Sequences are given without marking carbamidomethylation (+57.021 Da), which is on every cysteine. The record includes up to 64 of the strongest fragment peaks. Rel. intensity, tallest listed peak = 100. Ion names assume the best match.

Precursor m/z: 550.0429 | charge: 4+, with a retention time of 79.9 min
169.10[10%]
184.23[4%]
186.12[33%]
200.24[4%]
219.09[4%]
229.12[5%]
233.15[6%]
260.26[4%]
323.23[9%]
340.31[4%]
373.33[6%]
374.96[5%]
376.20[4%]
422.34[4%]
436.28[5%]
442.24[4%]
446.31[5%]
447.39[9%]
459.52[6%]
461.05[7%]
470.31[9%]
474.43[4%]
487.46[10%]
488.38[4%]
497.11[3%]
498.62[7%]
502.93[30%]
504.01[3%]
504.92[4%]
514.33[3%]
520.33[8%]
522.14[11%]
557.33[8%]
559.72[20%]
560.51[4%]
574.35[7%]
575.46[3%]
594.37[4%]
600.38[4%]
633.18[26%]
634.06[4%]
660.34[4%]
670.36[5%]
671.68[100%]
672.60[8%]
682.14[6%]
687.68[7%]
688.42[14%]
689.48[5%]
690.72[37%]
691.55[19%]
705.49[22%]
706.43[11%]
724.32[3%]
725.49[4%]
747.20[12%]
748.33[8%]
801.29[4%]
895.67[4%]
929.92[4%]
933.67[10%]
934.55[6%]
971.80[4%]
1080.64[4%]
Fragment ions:
y8(2+): 502.93
y9(2+) +L: 559.72
y10(2+) +F: 633.18
y11(2+) +D: 690.72
y12(2+) +L: 747.20
y17(3+): 671.68
b2 +AN: 186.12
b4 +PG: 340.31
b5 +F: 487.46
b6 +S: 574.35
b9 +MLD: 933.67
b10 +F: 1080.64
b2-NH3: 169.10
b4-NH3: 323.23
b5-NH3: 470.31
b7-NH3: 688.42
b7 or b13(2+): 705.49
b5+i: 488.38
b6+i: 575.46
b7-NH3+i: 689.48
b9+i: 934.55
Possible sequences:
#1 ANPGFSMLDFLSERPFLKK (confidence 99%)
Modified residues: none; Precursor error: +1.1 ppm; Explained intensity: 61%; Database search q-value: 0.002; Neutral mass: 2196.142 Da; Order not fixed by the main ion series: A1-N2, P3-G4, S12-K19

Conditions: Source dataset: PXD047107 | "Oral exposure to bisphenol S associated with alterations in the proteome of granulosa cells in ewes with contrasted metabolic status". Organism: Ovis aries. Experimental condition: strain: Ile-de-France; material: granulosa cells from preovulatory follicles; fraction: gel band 3. Cleavage enzyme: trypsin. Source instrument: LTQ Orbitrap Velos. MS2 resolution: low (0.5 m/z tolerance).